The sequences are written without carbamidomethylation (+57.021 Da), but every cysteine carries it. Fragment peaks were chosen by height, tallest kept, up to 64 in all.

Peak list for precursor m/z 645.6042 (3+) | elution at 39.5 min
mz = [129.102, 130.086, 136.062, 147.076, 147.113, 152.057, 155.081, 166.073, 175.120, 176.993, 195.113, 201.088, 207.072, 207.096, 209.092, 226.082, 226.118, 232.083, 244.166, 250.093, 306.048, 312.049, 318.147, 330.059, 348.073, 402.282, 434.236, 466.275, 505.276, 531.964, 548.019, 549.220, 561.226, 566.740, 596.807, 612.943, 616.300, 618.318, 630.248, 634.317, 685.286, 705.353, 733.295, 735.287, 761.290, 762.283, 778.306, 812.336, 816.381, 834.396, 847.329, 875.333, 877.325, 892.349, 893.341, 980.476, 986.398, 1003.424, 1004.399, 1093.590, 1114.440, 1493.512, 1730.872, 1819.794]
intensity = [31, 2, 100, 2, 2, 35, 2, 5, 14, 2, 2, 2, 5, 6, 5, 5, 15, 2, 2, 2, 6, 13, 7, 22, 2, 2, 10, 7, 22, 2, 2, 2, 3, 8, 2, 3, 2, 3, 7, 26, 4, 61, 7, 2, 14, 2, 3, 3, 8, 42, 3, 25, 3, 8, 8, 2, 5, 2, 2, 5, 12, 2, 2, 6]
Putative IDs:
#1 SSDRDS[Phospho]MNKEAEATGTR (prob. 0.95)
Calculated monoisotopic mass: 1933.7837 Da; Matched intensity: 40%; Cleavages seen: 7 of 16; Neutral mass: 1933.791 Da; Stretches of unproven order: S1-D5, S6-K9, T14-T16
Interpreted peaks: a2 (147.076), y1 (175.120), internal EA (201.088), y4 (434.236), y5 (505.276), b5 (561.226), b10-H3PO4²⁺ (566.740), prec-H3PO4³⁺ (612.943), y6-H2O (616.300), b6-H3PO4 (630.248), y6 (634.317), y7 (705.353), b7-H3PO4 (761.290), y8-H2O (816.381), y8 (834.396), b8-H3PO4 (875.333), b9-H3PO4 (1003.424)

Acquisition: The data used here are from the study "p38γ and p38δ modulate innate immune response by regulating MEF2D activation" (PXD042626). Organism: Mus musculus. The proteins were cleaved with trypsin. Instrument | Q Exactive HF.